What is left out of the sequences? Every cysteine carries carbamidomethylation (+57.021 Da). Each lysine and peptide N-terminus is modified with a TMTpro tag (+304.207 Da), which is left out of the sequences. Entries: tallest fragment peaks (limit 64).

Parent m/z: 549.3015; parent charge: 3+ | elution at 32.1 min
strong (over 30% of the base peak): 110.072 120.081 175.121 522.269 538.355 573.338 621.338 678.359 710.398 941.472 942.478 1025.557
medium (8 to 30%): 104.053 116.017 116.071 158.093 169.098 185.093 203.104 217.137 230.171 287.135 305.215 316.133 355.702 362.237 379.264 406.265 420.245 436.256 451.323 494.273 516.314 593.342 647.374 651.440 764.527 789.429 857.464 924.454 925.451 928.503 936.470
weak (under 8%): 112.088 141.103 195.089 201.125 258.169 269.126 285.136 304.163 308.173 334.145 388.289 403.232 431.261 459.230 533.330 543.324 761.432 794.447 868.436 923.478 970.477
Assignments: 175.121 y1+, 304.163 y2+, 403.232 y3+, 516.314 y4+, 573.338 y5+, 710.398 y6+, 355.702 y6++, 857.464 y7+, 928.503 y8+, 1025.557 y9+, 362.237 b1+, 522.269 b2+, 621.338 b3+, 789.429 b5+, 158.093 y1-NH3+, 287.135 y2-NH3+, 494.273 a2+, 593.342 a3+, 761.432 a5+, 141.103 internal PA-CO, 169.098 internal PA, 195.089 internal HG, 285.136 internal FH, 308.173 internal HGI, 110.072 H immonium, 112.088 R-NH3 immonium, 120.081 F immonium, 305.215 tag ion
Best match: GCVPAFHGIVER (secure)
Modified residues: only the fixed ones
Molecular formula: C67[13C]7H117N19[15N]2O19S
Intensity explained: 54%
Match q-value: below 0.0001
Protein's organism: Mus musculus
Observed mass: 1644.883 Da
Residues the ladder does not order: none

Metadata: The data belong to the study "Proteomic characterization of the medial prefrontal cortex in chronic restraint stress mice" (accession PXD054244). The sample under study is from Mus musculus. Experimental condition: material: medial prefrontal cortex. Cleavage enzyme: trypsin. Tandem mass spectra were obtained on Orbitrap Fusion Lumos.